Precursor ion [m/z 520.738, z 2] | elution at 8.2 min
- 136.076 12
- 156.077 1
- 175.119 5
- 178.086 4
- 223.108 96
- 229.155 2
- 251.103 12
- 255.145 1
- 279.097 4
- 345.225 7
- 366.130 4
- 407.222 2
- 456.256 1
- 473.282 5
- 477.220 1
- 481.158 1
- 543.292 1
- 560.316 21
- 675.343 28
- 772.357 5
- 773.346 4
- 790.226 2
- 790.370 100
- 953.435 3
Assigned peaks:
175.12	y1
345.23	y3
473.28	y4
560.32	y5
675.34	y6
790.37	y7
953.44	y8
477.22	y8²⁺
251.10	b2
366.13	b3
481.16	b4
456.26	y4-NH3
543.29	y5-NH3
772.36	y7-H2O
773.35	y7-NH3
223.11	a2
279.10	internal YD
136.08	imm Y
Top candidate: SYDDSQGIR
Reliability: 99%
Modified residues: none
Explained intensity: 97%
Bond coverage: 7 of 8
Stretches of unproven order: G7-I8

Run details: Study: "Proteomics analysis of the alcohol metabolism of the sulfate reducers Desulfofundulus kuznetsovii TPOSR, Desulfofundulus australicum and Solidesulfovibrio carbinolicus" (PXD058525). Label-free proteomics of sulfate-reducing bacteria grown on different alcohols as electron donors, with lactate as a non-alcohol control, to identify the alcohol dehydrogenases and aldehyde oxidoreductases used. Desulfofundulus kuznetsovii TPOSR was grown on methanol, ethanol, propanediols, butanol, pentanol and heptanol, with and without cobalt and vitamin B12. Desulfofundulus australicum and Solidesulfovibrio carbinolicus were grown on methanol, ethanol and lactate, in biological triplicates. Sample conditions: organism: Desulfofundulus kuznetsovii; strain: TPOSR; material: cells; genotype: wild type; treatment: electron donor: lactate (control); dose: 20 mM; time: mid-exponential phase; setting: 55 °C. The protein sample was treated with trypsin for digestion. Fragmentation by HCD; spectra measured on Orbitrap Exploris 480.